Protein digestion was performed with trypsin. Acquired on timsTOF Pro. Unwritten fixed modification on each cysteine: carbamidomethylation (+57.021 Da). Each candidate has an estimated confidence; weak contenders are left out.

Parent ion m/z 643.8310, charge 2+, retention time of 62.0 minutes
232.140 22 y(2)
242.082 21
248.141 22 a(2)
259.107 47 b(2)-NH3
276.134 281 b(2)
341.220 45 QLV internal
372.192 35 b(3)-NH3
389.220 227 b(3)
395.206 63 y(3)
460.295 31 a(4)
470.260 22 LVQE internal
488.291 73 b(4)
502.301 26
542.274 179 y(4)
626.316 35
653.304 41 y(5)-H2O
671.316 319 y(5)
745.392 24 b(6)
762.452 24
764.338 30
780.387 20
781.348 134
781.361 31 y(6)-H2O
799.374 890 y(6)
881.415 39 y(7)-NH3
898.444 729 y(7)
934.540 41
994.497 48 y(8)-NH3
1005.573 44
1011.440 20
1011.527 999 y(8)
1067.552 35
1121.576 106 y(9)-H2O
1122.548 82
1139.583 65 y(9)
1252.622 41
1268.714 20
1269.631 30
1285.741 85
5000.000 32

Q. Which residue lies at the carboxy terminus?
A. Arginine (R)

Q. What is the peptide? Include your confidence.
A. FQLVQEFYGR
P(correct): 99%
Close rivals: none

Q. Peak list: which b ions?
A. b2, b3, b4 and b6.